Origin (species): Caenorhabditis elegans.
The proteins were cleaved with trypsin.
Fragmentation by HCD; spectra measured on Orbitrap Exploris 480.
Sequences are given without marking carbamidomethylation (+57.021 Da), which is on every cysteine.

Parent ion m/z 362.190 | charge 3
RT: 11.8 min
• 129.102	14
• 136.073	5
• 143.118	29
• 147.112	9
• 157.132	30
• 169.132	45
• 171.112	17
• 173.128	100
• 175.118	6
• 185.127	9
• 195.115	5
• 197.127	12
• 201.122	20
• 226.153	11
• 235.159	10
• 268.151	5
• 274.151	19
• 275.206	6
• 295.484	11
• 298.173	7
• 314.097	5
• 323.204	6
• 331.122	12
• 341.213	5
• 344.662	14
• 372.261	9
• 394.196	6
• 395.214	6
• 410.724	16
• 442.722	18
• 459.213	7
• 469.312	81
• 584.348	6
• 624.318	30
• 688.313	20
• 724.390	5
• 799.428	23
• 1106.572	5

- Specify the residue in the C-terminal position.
  Arginine (R)

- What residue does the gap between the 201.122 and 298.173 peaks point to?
  For a gap of 97.051, the match is proline (P), with residue mass 97.053.

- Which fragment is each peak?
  {"a2": 173.128, "y1": 175.118, "b2": 201.122, "y7+++": 295.484, "b3": 298.173, "y5++": 344.662, "y6++": 394.196, "y3-CH4SO": 395.214, "y7-CH4SO++": 410.724, "y7++": 442.722, "y3": 459.213, "y5-CH4SO": 624.318, "y5": 688.313}

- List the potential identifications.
  #1 SLPVTQHM(ox)R, 0.99